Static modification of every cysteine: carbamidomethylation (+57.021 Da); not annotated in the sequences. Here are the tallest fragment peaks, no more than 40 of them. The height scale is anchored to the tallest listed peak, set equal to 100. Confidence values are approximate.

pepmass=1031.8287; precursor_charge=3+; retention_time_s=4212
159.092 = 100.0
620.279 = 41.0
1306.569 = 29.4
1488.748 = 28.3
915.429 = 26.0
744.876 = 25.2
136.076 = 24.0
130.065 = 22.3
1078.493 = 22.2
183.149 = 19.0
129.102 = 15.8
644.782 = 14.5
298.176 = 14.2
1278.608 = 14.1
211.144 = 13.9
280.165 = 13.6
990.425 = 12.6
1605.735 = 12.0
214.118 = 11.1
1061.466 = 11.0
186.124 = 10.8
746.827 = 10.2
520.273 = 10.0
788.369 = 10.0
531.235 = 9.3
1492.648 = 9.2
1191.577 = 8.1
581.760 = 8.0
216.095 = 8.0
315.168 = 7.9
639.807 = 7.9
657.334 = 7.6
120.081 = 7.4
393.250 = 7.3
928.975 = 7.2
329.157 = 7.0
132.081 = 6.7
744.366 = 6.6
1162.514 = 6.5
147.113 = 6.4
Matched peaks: 147.113 (y1 +K); 520.273 (y6); 657.334 (y7 +H); 744.366 (y8 +S); 915.429 (y10 +GN); 1078.493 (y11 +Y); 1191.577 (y12 +L); 1278.608 (y13 +S); 639.807 (y13++); 1488.748 (y15 +PL); 744.876 (y15++); 329.157 (b3 +RGD); 620.279 (b5 +YQ); 788.369 (b7 +PA); 990.425 (b9 +SD); 1061.466 (b10 +A); 531.235 (b10++); 1162.514 (b11 +T); 581.760 (b11++); 1306.569 (b13 +SG); 1492.648 (b14 +W); 746.827 (b14++); 1605.735 (b15 +L); 129.102 (y1-H2O); 644.782 (b13-H2O++); 183.149 (int. LP-CO); 211.144 (int. LP); 280.165 (int. PLS-H2O); 298.176 (int. PLS); 136.076 (Imm-Y); 159.092 (Imm-W)
Hits:
1. RGDYQPASDATSGWLPLSLYGNSHSAGSAK (99%)
Mods: none
Precursor error: +1.8 ppm
Cleavages seen: 17 of 29

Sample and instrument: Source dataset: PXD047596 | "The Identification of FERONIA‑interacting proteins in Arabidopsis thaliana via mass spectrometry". Taxon: Arabidopsis thaliana. The digestion used trypsin. Spectra were acquired by HCD fragmentation; the instrument was Q Exactive HF-X.